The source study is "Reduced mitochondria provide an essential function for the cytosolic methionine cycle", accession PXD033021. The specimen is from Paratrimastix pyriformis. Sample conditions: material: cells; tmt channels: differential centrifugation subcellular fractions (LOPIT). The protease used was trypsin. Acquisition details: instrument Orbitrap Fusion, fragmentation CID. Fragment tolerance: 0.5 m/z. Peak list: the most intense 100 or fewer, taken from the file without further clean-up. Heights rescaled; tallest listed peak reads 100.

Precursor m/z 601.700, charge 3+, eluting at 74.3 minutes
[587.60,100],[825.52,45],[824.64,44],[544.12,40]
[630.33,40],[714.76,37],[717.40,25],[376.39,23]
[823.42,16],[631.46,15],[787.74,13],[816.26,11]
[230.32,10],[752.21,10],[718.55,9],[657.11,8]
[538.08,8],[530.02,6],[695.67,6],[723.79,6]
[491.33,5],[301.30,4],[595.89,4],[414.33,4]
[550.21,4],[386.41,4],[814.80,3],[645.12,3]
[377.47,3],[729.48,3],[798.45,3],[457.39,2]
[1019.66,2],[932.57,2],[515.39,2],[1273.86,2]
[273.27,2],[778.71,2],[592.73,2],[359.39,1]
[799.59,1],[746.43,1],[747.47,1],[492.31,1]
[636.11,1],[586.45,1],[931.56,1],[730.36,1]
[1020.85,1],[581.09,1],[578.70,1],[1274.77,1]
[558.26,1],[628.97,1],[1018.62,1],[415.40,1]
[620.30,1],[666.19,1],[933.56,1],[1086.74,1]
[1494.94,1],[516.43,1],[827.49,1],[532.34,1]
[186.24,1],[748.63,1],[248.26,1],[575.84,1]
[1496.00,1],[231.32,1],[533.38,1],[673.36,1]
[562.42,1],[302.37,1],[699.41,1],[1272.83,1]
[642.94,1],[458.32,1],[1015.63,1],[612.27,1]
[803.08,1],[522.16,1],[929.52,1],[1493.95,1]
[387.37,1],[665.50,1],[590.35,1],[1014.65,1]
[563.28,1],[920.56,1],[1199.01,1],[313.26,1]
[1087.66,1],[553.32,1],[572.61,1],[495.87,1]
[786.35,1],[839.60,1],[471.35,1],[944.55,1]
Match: [+229.1629]-ALTDVK[+229.1629]PEDK[+229.1629]
How sure: 99%
Next best: nothing close
Molecular formula: C72[13C]12H142N15[15N]3O24
Calculated mass: 1802.0758 Da
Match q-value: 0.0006
Protein's organism: Paratrimastix pyriformis
Measured neutral mass: 1802.078 Da
Cleavage: one end was not made by the enzyme
Peak assignments: 376.39 -> y1 | 491.33 -> y2 | 717.40 -> y4 | 538.08 -> y5++ | 587.60 -> y6++ | 645.12 -> y7++ | 695.67 -> y8++ | 752.21 -> y9++ | 301.30 -> b1 | 414.33 -> b2 | 515.39 -> b3 | 630.33 -> b4 | 729.48 -> b5 | 544.12 -> b6++ | 657.11 -> b8++ | 714.76 -> b9++ | 386.41 -> a2 | 595.89 -> precursor-H2O+++ | 377.47 -> y1 13C | 415.40 -> b2 13C | 492.31 -> y2 13C | 516.43 -> b3 13C | 631.46 -> b4 13C | 718.55 -> y4 13C | 730.36 -> b5 13C